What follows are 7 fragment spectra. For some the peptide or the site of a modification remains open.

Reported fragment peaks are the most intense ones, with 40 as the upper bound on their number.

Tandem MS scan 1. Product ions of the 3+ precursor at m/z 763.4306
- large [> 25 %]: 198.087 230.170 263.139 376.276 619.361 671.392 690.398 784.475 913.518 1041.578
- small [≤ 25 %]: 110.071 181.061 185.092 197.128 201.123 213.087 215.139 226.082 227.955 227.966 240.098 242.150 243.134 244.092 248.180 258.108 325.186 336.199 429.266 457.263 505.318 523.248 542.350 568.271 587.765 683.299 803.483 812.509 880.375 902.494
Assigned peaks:
m/z 376.276: y1 +K[TMT6plex]
m/z 505.318: y2 +E
m/z 619.361: y3 +N
m/z 690.398: y4 +A
m/z 803.483: y5 +L
m/z 429.266: b2 +[TMT6plex]-AQ
m/z 542.350: b3 +L
m/z 671.392: b4 +Q[Deamidated]
m/z 784.475: b5 +I
m/z 913.518: b6 +E
m/z 1041.578: b7 +Q
m/z 197.128: int(LT-H2O)
m/z 215.139: int(LT)
m/z 226.082: int(NE-H2O)
m/z 240.098: int(EQ-H2O)
m/z 242.150: int(QL)
m/z 243.134: int(LQ[Deamidated])
m/z 244.092: int(NE)
m/z 258.108: int(EQ)
m/z 230.170: tag ion
Putative peptide: [TMT6plex]-AQLQ[Deamidated]IEQLTTELANEK[TMT6plex]
Posterior probability: 0.99
Calculated monoisotopic mass: 2287.2677 Da | Precursor error: +1.0 ppm

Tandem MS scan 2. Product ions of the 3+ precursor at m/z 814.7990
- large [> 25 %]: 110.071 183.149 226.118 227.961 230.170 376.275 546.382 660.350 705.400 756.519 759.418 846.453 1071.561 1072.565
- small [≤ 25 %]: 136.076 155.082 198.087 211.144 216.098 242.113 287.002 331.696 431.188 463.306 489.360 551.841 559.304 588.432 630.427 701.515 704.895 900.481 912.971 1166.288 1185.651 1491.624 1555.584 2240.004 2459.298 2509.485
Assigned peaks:
m/z 376.275: y1 +K[TMT6plex]
m/z 489.360: y2 +I
m/z 546.382: y3 +G
m/z 756.519: y5 +PI
m/z 559.304: b3 +[TMT6plex]-NSQ
m/z 660.350: b4 +T
m/z 759.418: b5 +V
m/z 846.453: b6 +S
m/z 1071.561: b9 +PGA
m/z 155.082: int(PG)
m/z 183.149: int(PI-CO)
m/z 198.087: int(SQ-H2O)
m/z 211.144: int(PI)
m/z 216.098: int(SQ)
m/z 226.118: int(PGA)
m/z 242.113: int(SPG)
m/z 230.170: tag ion
m/z 1072.565: b9 M+1
Putative peptide: [TMT6plex]-NSQTVSPGAITTGNGAPIGIK[TMT6plex] picked at isotope +1
Posterior probability: 0.90
Calculated monoisotopic mass: 2440.3691 Da | Protein: Catalase (Cat, P17336)

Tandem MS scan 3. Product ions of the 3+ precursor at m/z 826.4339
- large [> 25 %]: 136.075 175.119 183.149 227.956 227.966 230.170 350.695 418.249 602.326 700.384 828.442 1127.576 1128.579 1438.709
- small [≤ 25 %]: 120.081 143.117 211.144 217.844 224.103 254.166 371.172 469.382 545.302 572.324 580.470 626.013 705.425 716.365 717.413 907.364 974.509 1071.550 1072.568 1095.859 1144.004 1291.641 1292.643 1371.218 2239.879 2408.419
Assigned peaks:
m/z 175.119: y1 +R
m/z 545.302: y5
m/z 602.326: y6 +G
m/z 716.365: y7 +N
m/z 1127.576: y12
m/z 418.249: b2 +[TMT6plex]-ST
m/z 572.324: b4 +PG
m/z 700.384: b5 +Q
m/z 828.442: b6 +Q
m/z 183.149: int(PI-CO)
m/z 211.144: int(PI)
m/z 120.081: imm(F)
m/z 136.075: imm(Y)
m/z 230.170: tag ion
m/z 1128.579: y12 M+1
Putative peptide: [TMT6plex]-STPGQQPIFYGPSGLNGPTATR picked at isotope +2
Posterior probability: 0.80
Close rivals: [TMT6plex]-STPGQQPIFYGPSGLN[Deamidated]GPTATR picked at isotope +1 (confidence 0.10)
A deamidated peptide is hard to tell from a heavier isotope of the unmodified one.

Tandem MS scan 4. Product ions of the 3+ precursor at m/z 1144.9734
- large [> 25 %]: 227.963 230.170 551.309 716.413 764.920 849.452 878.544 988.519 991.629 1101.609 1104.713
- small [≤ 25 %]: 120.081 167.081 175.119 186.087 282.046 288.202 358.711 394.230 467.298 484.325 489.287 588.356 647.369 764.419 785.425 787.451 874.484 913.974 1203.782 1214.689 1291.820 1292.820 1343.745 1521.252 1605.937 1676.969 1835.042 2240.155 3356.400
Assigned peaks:
m/z 175.119: y1 +R
m/z 288.202: y2 +L
m/z 484.325: y4 +PV
m/z 878.544: y8
m/z 991.629: y9 +L
m/z 1104.713: y10 +L
m/z 1203.782: y11 +V
m/z 1676.969: y16
m/z 1835.042: y18 +SA
m/z 489.287: b3 +[TMT6plex]-TAS
m/z 588.356: b4 +V
m/z 716.413: b5 +Q
m/z 787.451: b6 +A
m/z 874.484: b7 +S
m/z 988.519: b8 +N
m/z 1101.609: b9 +L
m/z 1214.689: b10 +L
m/z 467.298: y4-NH3
m/z 186.087: int(NA)
m/z 230.170: tag ion
Putative peptide: [TMT6plex]-TASVQASNLLQNAASAAN[Deamidated]AESVLLPSPLPVLR
Posterior probability: 0.55
Close rivals: [TMT6plex]-TASVQASNLLQNAASAANAESVLLPSPLPVLR picked at isotope +1 (confidence 0.35)
A deamidated peptide is hard to tell from a heavier isotope of the unmodified one.
Protein: Cuticular protein 23B (Cpr23B, Q9VQH5)

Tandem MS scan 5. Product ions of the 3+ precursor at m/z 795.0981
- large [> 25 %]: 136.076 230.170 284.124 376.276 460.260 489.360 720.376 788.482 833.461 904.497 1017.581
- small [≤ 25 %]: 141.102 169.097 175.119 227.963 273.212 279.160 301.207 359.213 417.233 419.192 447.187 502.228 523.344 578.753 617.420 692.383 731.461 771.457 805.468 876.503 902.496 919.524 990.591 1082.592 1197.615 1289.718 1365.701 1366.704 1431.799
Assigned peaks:
m/z 376.276: y1 +K[TMT6plex]
m/z 489.360: y2 +L
m/z 617.420: y3 +Q
m/z 731.461: y4 +N
m/z 788.482: y5 +G
m/z 919.524: y6 +M
m/z 1082.592: y7 +Y
m/z 1197.615: y8 +D
m/z 1365.701: y10 +PA
m/z 359.213: b1 +[TMT6plex]-E
m/z 460.260: b2 +T
m/z 720.376: b4 +PY
m/z 833.461: b5 +L
m/z 904.497: b6 +A
m/z 1017.581: b7 +L
m/z 771.457: y5-NH3
m/z 902.496: y6-NH3
m/z 692.383: a4
m/z 805.468: a5
m/z 876.503: a6
m/z 141.102: int(PA-CO)
m/z 169.097: int(PA)
m/z 284.124: int(PAD)
m/z 447.187: int(PADY)
m/z 136.076: imm(Y)
m/z 230.170: tag ion
m/z 1366.704: y10 M+1
Putative peptide: [TMT6plex]-ETPYLALPADYMGNQLK[TMT6plex] picked at isotope +1
Posterior probability: 0.99
Calculated monoisotopic mass: 2381.2707 Da | Protein: Terribly reduced optic lobes, isoform BD (trol, A0ACD4DAU3)

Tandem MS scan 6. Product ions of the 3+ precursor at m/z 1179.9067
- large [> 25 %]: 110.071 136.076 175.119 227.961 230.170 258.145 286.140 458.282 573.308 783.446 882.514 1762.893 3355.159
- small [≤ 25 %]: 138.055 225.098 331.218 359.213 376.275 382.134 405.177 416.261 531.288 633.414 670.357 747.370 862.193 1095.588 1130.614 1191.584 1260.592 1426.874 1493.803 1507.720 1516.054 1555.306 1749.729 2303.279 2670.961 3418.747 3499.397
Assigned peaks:
m/z 175.119: y1 +R
m/z 416.261: y3 +QI
m/z 531.288: y4 +D
m/z 1130.614: y11
m/z 1493.803: y14 +VTY
m/z 1762.893: y17 +PGD
m/z 359.213: b1 +[TMT6plex]-E
m/z 458.282: b2 +V
m/z 573.308: b3 +D
m/z 670.357: b4 +P
m/z 783.446: b5 +L
m/z 882.514: b6 +V
m/z 331.218: a1
m/z 225.098: int(SH)
m/z 382.134: int(HED)
m/z 110.071: imm(H)
m/z 136.076: imm(Y)
m/z 230.170: tag ion
Putative peptide: [TMT6plex]-EVDPLVYNM[Oxidation]SHEDPGDVTYSAIGGLTDQIR picked at isotope +1
Posterior probability: 0.80

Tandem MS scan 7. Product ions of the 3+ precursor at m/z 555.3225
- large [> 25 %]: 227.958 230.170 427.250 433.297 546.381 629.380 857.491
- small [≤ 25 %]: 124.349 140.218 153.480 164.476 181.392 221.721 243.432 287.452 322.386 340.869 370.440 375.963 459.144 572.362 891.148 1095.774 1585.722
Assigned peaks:
m/z 433.297: y2 +GK[TMT6plex]
m/z 546.381: y3 +L
m/z 572.362: b3 +[TMT6plex]-QTL
m/z 629.380: b4 +G
m/z 857.491: b6 +LD
m/z 230.170: tag ion
Putative peptide: [TMT6plex]-QTLGLDMELGK[TMT6plex] picked at isotope +1
Posterior probability: 0.99
Calculated monoisotopic mass: 1661.9428 Da | Protein: T-complex protein 1 subunit beta (CCT2, Q9W392)

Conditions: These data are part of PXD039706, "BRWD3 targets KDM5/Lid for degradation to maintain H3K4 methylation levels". Sample origin: Drosophila melanogaster. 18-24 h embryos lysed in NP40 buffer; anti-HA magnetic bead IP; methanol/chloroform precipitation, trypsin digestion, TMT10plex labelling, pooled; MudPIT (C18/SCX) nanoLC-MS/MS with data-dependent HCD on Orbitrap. Sample details: material: embryos; time: 18-24 h after egg laying; extract: anti-HA immunoprecipitation; mixed conditions: BRWD3-HA IP and Oregon-R control IP, 3 replicates each. The proteins had been digested by trypsin. Recorded with HCD fragmentation (instrument: Orbitrap Fusion).